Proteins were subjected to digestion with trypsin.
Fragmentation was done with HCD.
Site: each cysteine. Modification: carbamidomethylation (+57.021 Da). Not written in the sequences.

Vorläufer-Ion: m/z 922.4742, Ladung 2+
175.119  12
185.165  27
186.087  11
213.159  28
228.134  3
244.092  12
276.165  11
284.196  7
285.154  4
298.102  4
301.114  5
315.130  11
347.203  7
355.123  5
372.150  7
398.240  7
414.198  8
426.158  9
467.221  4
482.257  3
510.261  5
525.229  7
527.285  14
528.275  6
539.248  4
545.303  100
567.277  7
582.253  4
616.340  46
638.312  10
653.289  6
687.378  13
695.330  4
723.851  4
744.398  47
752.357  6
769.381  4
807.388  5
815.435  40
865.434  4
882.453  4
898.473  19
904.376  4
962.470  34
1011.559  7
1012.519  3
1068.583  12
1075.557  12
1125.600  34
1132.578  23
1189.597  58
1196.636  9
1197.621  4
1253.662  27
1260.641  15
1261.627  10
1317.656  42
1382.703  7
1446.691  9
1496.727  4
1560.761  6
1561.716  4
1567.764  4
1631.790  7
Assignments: 175.119: y1 | 185.165: a2 | 186.087: int. AN | 213.159: b2 | 228.134: int. GGL | 244.092: int. NE | 276.165: y2 | 284.196: b3 | 285.154: int. VAN | 301.114: int. NEG | 315.130: int. ANE | 347.203: y3 | 372.150: int. ANEG | 398.240: b4 | 414.198: int. VANE | 527.285: b5 | 528.275: y5-NH3 | 545.303: y5 | 567.277: b6-NH3 | 616.340: y6 | 638.312: b7-NH3 | 687.378: y7 | 695.330: b8-NH3 | 723.851: y16^2 | 744.398: y8 | 752.357: b9-NH3 | 769.381: b9 | 807.388: y18-H2O^2 | 815.435: y9 | 865.434: b10-NH3 | 898.473: y10-CH4SO | 962.470: y10 | 1011.559: y11-CH4SO | 1068.583: y12-CH4SO | 1075.557: y11 | 1125.600: y13-CH4SO | 1132.578: y12 | 1189.597: y13 | 1196.636: y14-CH4SO | 1253.662: y15-CH4SO | 1260.641: y14 | 1317.656: y15 | 1382.703: y16-CH4SO | 1446.691: y16 | 1631.790: y18
Candidate: IVANEGAGGLM[+15.9949]AGAAPTATR [99%]
PTMs: oxidation on M11 | Molecular formula: C76H130N24O27S | Mass error: +4.4 ppm | Matched intensity: 89% | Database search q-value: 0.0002 | Observed mass: 1842.934 Da